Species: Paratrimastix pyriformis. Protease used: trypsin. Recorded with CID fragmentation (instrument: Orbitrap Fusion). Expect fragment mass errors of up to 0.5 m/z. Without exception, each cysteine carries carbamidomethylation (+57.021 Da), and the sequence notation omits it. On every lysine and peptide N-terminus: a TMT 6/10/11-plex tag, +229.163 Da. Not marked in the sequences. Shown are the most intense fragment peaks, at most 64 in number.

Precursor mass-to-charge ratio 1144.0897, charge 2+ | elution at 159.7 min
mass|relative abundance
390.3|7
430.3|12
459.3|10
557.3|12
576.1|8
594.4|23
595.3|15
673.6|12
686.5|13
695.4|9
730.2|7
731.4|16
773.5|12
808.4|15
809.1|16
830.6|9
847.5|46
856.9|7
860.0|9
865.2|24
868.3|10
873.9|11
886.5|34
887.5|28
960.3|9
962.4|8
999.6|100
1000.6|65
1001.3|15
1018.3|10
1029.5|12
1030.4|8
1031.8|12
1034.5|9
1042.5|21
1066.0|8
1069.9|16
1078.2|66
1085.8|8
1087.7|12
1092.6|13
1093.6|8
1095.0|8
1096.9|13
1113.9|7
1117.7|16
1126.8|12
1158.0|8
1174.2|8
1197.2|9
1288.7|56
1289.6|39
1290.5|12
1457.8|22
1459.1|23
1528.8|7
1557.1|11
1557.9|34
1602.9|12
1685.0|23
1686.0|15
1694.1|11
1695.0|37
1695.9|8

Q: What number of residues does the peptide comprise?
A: The peptide has 18 residues.

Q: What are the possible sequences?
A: EVVESLIPVFDVHPEYAD - near certain

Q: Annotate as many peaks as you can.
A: 999.6 = b7; 1000.6 = b7 isotope; 1288.7 = y11; 847.5 = b13(2+); 1289.6 = y11 isotope; 886.5 = b6; 594.4 = y5; 1457.8 = b11; 731.4 = y6; 1092.6 = y9; 1096.9 = b8; 686.5 = b4; 557.3 = b3; 430.3 = a2; 773.5 = b5; 1557.1 = b12; 1694.1 = b13; 830.6 = y7; 1093.6 = y9 isotope; 1528.8 = a12; 856.9 = y15-H2O(2+)

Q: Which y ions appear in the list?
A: y5, y6, y7, y9 and y11.

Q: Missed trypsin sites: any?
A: Zero missed sites.

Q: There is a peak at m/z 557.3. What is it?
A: The m/z 557.3 peak is b3, meaning the first 3 residues (EVV), charge 1+.